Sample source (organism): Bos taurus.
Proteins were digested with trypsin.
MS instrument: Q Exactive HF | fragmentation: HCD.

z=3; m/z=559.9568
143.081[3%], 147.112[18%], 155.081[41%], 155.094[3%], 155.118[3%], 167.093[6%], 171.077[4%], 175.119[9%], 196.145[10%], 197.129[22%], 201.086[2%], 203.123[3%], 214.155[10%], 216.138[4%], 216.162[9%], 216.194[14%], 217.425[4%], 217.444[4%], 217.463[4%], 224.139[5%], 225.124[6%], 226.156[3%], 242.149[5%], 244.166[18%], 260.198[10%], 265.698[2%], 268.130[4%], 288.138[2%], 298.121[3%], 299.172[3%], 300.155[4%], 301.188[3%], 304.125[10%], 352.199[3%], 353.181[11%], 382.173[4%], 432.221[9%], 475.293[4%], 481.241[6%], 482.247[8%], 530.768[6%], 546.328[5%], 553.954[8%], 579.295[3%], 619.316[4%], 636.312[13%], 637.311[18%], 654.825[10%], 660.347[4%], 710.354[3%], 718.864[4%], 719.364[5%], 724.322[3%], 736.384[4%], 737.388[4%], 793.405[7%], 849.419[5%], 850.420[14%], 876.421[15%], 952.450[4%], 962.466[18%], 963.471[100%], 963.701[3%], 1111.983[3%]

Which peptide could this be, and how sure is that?
QLQAERDQYATNLK (very high)

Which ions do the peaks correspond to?
y(1) at 147.112; a(2) at 214.155; b(2)-H2O at 224.139; b(2)-NH3 at 225.124; b(2) at 242.149; y(2) at 260.198; b(3)-H2O at 352.199; b(3)-NH3 at 353.181; y(4) at 475.293; y(5) at 546.328; parent-H2O+++ at 553.954; y(10)++ at 619.316; y(11)++ at 654.825; y(12)-NH3++ at 710.354; y(12)++ at 718.864; y(12)++ isotope at 719.364; b(8)-NH3 at 952.450

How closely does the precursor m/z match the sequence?
Expected m/z 559.9567; deviation +0.2 ppm.

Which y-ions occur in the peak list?
y1, y2, y4, y5, y10, y11 and y12.

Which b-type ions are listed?
b2.